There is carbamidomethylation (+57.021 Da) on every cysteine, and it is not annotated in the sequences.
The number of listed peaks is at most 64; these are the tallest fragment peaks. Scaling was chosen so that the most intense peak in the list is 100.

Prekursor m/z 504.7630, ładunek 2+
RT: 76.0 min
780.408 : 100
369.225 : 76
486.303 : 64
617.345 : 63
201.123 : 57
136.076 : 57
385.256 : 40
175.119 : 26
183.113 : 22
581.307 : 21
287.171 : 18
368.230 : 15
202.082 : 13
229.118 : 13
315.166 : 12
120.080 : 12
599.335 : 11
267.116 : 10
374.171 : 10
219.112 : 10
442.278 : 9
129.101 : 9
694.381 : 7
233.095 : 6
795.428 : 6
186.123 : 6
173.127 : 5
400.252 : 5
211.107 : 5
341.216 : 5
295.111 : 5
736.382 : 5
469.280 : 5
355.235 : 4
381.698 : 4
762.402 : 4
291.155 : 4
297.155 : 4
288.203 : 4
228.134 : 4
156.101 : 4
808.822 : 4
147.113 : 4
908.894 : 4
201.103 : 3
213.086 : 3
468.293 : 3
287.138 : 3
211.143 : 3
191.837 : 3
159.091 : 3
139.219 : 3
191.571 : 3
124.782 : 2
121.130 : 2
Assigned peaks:
175.12  y1 +R
288.20  y2 +L
385.26  y3 +P
486.30  y4 +T
617.35  y5 +M
780.41  y6 +Y
229.12  b2 +EV
368.23  y3-17
468.29  y4-18
469.28  y4-17
599.34  y5-18
762.40  y6-18
381.70  y6-18^2
211.11  b2-18
374.17  b3-18
201.12  a2
211.14  int. PL
233.10  int. MT
267.12  int. YM-28
295.11  int. YM
136.08  immonium Y
Rank 1: EVYMTPLR
P(correct): 99%
Mods: none
Formula: C45H73N11O13S
Calculated monoisotopic mass: 1007.5110 Da
Error: +0.4 ppm
Bond coverage: 6 of 7
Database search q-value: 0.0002
Source protein: Condensin complex subunit 3 (NCAPG, Q9BPX3)
Neutral mass: 1007.511 Da
Residues the ladder does not order: E1-V2

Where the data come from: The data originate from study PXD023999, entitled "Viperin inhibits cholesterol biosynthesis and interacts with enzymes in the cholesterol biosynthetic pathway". This sample is of Homo sapiens origin. The sample: strain: HEK293T; material: cells; genotype: 3x-FLAG empty vector; treatment: anti-FLAG pull-down; extract: anti-FLAG immunoprecipitation. Proteolytic enzyme: trypsin. MS2 spectra: HCD, acquired on Orbitrap Fusion.